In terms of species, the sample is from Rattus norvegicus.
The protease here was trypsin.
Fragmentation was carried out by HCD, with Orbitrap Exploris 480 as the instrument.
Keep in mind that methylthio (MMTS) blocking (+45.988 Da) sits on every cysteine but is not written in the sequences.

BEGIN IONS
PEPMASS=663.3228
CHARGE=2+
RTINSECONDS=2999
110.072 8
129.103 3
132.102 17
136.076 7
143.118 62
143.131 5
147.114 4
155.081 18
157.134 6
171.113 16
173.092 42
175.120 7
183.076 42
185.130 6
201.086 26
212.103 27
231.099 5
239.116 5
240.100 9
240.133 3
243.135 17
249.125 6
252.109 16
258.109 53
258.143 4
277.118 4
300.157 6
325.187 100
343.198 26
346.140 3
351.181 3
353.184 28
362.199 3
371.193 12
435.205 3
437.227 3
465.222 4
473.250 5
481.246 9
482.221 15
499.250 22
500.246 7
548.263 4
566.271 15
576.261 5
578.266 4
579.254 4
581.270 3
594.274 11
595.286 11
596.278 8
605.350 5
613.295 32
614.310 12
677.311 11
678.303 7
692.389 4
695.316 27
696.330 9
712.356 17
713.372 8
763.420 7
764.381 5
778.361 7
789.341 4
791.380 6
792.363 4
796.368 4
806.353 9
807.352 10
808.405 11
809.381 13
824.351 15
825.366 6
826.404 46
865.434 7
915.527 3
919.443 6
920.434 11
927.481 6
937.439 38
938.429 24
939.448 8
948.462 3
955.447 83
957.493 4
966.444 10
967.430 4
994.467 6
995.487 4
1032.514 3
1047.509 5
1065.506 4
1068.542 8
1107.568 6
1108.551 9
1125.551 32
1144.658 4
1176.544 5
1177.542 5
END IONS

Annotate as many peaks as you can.
imm H (110.07) | y1 (132.10) | internal GI-CO (143.12) | internal GI (171.11) | a2 (173.09) | b2-H2O (183.08) | b2 (201.09) | internal TE (231.10) | b3-H2O (240.10) | y2-H2O (243.14) | internal NH (252.11) | b3 (258.11) | internal GIE (300.16) | a4 (343.20) | b4-H2O (353.18) | b4 (371.19) | internal NVNH (465.22) | b5-H2O (482.22) | y4 (499.25) | y5-H2O (595.29) | y5 (613.30) | y6 (712.36) | b8-H2O (809.38) | y7 (826.40) | y8-H2O (937.44) | y8-NH3 (938.43) | y8 (955.45) | b10 (1065.51) | y9 (1068.54) | y10 (1125.55)

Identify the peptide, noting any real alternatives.
  EAGIENVNHTEL (high, 99%)

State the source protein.
ATP-binding cassette sub-family C member 2 (Abcc2, Q63120), residues 1530 to 1541 (other genes whose proteins hold it: 1).

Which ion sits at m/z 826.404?
m/z 826.404, ion y7, the last 7 residues (NVNHTEL), charge 1+.

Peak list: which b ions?
b2, b3, b4 and b10.